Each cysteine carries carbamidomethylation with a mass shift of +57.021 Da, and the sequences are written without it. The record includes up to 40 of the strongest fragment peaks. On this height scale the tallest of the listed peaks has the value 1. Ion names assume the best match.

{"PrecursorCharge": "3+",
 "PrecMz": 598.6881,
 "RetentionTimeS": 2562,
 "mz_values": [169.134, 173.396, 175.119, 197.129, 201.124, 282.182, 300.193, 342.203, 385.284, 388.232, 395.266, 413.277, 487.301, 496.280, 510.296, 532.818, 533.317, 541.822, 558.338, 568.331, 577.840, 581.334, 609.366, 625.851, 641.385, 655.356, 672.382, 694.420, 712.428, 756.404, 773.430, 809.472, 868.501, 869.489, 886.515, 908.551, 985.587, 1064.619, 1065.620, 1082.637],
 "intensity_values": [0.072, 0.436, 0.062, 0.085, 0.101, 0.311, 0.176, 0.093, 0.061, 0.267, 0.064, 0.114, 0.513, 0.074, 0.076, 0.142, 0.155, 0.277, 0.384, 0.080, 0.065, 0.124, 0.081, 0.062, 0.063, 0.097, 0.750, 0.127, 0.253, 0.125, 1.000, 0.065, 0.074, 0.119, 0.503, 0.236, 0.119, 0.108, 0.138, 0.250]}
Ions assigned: int. PV-28 = 169.134; y1 = 175.119; int. PV = 197.129; b2 = 201.124; b3-18 = 282.182; b3 = 300.193; int. LLD = 342.203; a4 = 385.284; y3 = 388.232; b4-18 = 395.266; b4 = 413.277; y4 = 487.301; y10-18^2 = 532.818; y10-18^2 13C = 533.317; y10^2 = 541.822; y5 = 558.338; y11-18^2 = 568.331; y12-18^2 = 625.851; b6 = 641.385; y6-17 = 655.356; y6 = 672.382; b7-18 = 694.420; b7 = 712.428; y7-17 = 756.404; y7 = 773.430; y8-18 = 868.501; y8-17 = 869.489; y8 = 886.515; b9 = 908.551; y9 = 985.587; y10-18 = 1064.619; y10-18 13C = 1065.620; y10 = 1082.637
Top candidate: LSVLLDAPVLTNAVNVR
Conf.: 0.99
Modifications: none | Share of listed intensity explained: 88% | Cleavages seen: 13 of 16 | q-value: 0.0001 | Taxon: Ferrimicrobium acidiphilum | Stretches of unproven order: L1-S2, L5-D6, N15-V16

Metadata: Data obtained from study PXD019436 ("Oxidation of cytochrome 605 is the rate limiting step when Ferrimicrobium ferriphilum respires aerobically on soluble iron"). Source organism: Ferrimicrobium acidiphilum DSM 19497. Sample conditions: run type: fraction series; strain: DSM 19497; material: cells; fraction: basic reverse phase fraction 04. Cleavage enzyme: trypsin. Instrument: Orbitrap Fusion, HCD.